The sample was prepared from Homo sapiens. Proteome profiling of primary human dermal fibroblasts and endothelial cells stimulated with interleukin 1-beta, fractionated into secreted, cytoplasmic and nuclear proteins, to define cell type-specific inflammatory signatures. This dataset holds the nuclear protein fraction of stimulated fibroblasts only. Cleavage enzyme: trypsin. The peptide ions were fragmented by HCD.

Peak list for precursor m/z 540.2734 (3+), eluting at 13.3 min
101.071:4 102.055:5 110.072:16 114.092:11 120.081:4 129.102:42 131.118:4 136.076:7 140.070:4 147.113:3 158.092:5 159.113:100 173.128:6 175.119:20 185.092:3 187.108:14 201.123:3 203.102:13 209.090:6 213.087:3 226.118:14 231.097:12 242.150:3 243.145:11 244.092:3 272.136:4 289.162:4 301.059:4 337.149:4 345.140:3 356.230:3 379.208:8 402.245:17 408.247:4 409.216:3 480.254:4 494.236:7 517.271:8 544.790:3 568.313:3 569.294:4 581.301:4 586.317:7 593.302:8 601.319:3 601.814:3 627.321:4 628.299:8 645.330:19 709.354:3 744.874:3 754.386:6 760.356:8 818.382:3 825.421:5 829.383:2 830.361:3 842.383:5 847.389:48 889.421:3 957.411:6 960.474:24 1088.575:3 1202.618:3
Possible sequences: {"SVTENKISDQDLNR": 0.99}
Modified residues: none | Elemental formula: C65H111N21O27 | Monoisotopic mass: 1617.7958 Da | Mass error: +1.6 ppm | Share of listed intensity explained: 64% | Taxon: Homo sapiens | Measured neutral mass: 1617.798 Da
Assignments: 101.071 is imm(Q), 102.055 is imm(E), 158.092 is y1-NH3, 159.113 is a2, 173.128 is int(VT-CO), 175.119 is y1, 187.108 is b2, 201.123 is int(VT), 203.102 is int(TE-CO), 213.087 is int(TE-H2O), 231.097 is int(TE), 243.145 is int(NK), 244.092 is int(EN), 272.136 is y2-NH3, 289.162 is y2, 345.140 is int(TEN), 356.230 is int(NKI), 402.245 is y3, 517.271 is y4, 544.790 is y9++, 593.302 is y10-NH3++, 601.814 is y10++, 627.321 is y5-H2O, 628.299 is y5-NH3, 645.330 is y5, 760.356 is y6, 829.383 is y7-H2O, 830.361 is y7-NH3, 847.389 is y7, 960.474 is y8, 1088.575 is y9, 1202.618 is y10